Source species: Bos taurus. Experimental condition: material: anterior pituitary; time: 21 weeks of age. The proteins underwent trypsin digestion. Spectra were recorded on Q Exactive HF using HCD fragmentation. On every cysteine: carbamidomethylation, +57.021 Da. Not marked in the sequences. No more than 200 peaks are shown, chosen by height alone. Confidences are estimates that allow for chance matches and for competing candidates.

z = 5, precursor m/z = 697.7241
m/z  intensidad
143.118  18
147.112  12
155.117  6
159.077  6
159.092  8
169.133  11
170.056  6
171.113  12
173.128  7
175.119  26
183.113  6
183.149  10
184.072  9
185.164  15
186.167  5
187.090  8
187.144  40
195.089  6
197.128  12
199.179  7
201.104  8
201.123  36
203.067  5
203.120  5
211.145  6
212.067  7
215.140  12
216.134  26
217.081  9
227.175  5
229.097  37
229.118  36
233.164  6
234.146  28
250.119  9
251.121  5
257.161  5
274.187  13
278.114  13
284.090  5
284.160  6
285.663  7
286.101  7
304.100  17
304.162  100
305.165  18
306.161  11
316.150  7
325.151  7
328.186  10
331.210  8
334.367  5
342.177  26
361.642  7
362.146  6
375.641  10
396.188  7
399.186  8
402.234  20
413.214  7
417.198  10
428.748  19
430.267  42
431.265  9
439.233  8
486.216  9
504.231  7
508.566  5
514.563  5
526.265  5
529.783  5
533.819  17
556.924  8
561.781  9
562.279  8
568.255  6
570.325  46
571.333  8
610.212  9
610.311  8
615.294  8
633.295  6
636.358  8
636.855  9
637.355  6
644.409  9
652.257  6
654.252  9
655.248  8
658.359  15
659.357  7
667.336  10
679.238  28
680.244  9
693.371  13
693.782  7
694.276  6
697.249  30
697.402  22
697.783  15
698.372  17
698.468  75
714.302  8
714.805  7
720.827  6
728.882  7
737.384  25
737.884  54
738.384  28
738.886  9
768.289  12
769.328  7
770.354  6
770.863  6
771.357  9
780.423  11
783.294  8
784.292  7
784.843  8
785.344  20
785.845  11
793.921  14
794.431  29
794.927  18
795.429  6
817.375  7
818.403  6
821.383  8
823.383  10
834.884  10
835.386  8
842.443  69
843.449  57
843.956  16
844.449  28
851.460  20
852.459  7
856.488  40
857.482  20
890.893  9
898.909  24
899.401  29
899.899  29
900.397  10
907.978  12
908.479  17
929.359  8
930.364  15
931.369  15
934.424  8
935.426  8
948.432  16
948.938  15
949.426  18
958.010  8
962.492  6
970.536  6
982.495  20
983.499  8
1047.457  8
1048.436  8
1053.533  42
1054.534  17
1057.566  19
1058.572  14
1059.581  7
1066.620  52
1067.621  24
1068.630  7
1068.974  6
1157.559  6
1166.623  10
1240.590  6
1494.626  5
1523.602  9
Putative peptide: GHDADGGSAQGDEEDDGPHFEPVVPLPDKIEVR - 0.60
Observed mass: 3483.584 Da
Peak labels: 175.12 is y(1), 195.09 is b(2), 257.16 is y(2)-NH3, 274.19 is y(2), 375.64 is b(9)-H2O++, 428.75 is y(7)++, 533.82 is y(9)++, 644.41 is y(5), 679.24 is b(8)-H2O, 680.24 is b(8)-H2O iso1, 768.29 is b(9), 856.49 is y(7), 1066.62 is y(9), 1067.62 is y(9) iso1, 1068.63 is y(9) iso2
Looks chimeric with: NNIAMALEVTYR (2+, m/z 697.86): 342.18 is b(3), 413.21 is b(4), 439.23 is y(3), 615.29 is b(6), 667.34 is y(5), 780.42 is y(6), 851.46 is y(7), 982.50 is y(8), 1053.53 is y(9), 1166.62 is y(10)